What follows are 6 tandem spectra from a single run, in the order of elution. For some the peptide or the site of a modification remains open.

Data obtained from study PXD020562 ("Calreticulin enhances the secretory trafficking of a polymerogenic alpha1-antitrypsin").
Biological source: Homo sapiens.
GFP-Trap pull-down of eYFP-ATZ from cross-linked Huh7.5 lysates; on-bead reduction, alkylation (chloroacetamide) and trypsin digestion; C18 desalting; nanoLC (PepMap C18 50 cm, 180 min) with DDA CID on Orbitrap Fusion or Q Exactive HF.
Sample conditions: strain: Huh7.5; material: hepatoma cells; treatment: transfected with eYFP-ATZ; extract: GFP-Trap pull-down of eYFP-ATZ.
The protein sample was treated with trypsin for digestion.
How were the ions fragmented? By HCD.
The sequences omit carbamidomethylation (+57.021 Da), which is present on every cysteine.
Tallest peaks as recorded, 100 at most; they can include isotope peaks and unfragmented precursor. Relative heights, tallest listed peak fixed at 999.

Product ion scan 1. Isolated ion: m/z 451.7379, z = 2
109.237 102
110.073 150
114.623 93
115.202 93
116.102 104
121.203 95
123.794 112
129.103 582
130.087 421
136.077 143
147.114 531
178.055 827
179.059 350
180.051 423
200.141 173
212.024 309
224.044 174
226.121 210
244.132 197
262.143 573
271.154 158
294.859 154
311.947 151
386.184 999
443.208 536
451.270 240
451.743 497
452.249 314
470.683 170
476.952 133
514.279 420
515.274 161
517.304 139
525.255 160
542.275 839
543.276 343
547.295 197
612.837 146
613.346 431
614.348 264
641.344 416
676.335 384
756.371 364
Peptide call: RNN[+0.9840]GVVDK (almost certain)
Peak identities:
* 386.184 = b3
* 542.275 = b5
* 129.103 = y1-H2O
* 262.143 = y2
* 443.208 = b4
* 147.114 = y1
* 451.743 = p^2+
* 613.346 = a6
* 130.087 = y1-NH3
* 514.279 = a5
* 641.344 = b6
* 756.371 = b7
* 543.276 = b5 isotope
* 452.249 = p^2+ isotope
* 614.348 = a6 isotope
* 244.132 = y2-H2O
* 271.154 = b2
* 517.304 = y5

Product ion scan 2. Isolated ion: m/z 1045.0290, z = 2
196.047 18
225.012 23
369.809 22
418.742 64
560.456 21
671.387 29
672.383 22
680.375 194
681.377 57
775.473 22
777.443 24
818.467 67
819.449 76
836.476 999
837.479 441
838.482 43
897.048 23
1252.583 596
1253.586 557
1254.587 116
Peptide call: none found

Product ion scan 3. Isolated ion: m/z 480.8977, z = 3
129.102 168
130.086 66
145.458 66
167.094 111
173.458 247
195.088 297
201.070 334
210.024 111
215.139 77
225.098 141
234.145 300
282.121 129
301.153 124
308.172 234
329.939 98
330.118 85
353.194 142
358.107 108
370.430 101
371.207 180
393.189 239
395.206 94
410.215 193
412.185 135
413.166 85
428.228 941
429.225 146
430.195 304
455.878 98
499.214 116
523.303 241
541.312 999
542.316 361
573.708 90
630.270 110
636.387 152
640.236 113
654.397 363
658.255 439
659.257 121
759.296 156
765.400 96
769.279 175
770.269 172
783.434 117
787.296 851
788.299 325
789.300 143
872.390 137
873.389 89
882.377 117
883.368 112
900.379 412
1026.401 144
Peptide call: unknown

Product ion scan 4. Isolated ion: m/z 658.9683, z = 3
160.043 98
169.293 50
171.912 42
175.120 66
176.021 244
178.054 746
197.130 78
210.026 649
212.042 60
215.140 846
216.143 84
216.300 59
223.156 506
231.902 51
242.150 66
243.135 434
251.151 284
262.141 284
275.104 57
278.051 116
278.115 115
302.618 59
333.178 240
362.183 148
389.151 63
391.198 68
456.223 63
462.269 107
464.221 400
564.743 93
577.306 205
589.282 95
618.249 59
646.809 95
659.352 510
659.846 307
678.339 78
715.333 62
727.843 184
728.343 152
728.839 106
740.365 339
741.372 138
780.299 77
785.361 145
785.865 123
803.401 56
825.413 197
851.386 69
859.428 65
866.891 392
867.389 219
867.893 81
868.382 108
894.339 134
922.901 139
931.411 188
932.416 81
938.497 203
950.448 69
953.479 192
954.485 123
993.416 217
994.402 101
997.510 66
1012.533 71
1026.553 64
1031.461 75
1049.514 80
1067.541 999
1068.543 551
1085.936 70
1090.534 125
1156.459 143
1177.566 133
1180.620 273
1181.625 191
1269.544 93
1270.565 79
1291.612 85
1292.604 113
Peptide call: LEYN[+0.9840]YNSHNVYIMADK (highly likely) or LEYNYN[+0.9840]SHNVYIMADK (less likely)
The peaks do not settle the modification site.
Peak identities under the best match:
* 215.140 = a2
* 243.135 = b2
* 464.221 = y4
* 866.891 = y14^2+
* 740.365 = y6
* 262.141 = y2
* 333.178 = y3
* 867.389 = y14^2+ isotope
* 577.306 = y5
* 953.479 = y8
* 931.411 = y15^2+
* 727.843 = y12^2+
* 728.343 = y12^2+ isotope
* 785.361 = y13^2+
* 922.901 = y15-NH3^2+
* 741.372 = y6 isotope
* 1177.566 = y10
* 1090.534 = y9
* 785.865 = y13^2+ isotope
* 954.485 = y8 isotope
* 728.839 = y12^2+ 2nd isotope
* 589.282 = y10^2+
* 1291.612 = y11
* 216.143 = a2 isotope
* 867.893 = y14^2+ 2nd isotope

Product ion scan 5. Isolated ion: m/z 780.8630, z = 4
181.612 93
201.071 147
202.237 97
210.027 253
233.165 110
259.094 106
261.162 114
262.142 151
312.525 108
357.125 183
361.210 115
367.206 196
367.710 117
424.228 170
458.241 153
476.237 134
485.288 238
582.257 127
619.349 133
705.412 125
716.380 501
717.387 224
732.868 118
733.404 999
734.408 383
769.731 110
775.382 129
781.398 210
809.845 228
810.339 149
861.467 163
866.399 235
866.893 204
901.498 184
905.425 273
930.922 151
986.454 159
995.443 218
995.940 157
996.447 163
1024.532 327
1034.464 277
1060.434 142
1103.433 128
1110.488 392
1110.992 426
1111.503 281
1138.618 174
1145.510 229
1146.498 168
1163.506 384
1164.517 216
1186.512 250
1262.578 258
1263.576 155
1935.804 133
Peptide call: unknown

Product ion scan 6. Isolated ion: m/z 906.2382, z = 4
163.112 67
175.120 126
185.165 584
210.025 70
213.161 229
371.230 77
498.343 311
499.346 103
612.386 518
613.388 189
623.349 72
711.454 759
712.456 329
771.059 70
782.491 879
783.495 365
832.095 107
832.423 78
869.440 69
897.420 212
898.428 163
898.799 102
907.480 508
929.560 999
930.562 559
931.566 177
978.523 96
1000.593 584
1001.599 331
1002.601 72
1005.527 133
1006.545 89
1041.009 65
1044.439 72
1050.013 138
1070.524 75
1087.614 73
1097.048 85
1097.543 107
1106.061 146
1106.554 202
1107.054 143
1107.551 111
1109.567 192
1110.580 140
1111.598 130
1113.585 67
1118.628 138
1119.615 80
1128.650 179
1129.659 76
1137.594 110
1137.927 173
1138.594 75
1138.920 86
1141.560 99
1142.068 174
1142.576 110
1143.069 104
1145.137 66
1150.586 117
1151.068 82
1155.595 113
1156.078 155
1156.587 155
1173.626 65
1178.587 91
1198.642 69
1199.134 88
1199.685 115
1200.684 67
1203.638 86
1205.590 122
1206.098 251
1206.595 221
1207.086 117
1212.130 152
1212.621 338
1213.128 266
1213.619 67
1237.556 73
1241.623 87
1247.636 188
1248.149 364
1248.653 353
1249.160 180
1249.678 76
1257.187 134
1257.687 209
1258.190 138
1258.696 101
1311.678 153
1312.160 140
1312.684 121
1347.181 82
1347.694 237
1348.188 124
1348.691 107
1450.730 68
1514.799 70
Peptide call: VIGTLEEVHMPQNGIN[+0.9840]HPGITALAQAFAVNPLLR (about even) or VIGTLEEVHMPQN[+0.9840]GINHPGITALAQAFAVNPLLR (less likely)
The peaks do not settle the modification site.
Peak identities under the best match:
* 929.560 = y8
* 782.491 = y7
* 711.454 = y6
* 1000.593 = y9
* 185.165 = a2
* 930.562 = y8 isotope
* 612.386 = y5
* 783.495 = y7 isotope
* 1212.621 = b23^2+ isotope
* 1001.599 = y9 isotope
* 712.456 = y6 isotope
* 498.343 = y4
* 1213.128 = b23^2+ 2nd isotope
* 213.161 = b2
* 1257.687 = y24^2+ isotope
* 1109.567 = b10
* 613.388 = y5 isotope
* 1247.636 = b24^2+
* 1128.650 = y10
* 931.566 = y8 2nd isotope
* 1311.678 = b25^2+
* 1212.130 = b23^2+
* 1110.580 = b10 isotope
* 1258.190 = y24^2+ 2nd isotope
* 1257.187 = y24^2+
* 175.120 = y1
* 1199.685 = y11
* 1155.595 = b22^2+
* 832.095 = b24^3+
* 499.346 = y4 isotope
* 1258.696 = y24^2+ 3rd isotope
* 978.523 = b9
* 1347.181 = b26^2+
* 832.423 = b24^3+ isotope
* 371.230 = b4
* 1129.659 = y10 isotope
* 1087.614 = y21^2+
* 1002.601 = y9 2nd isotope
* 1200.684 = y11 isotope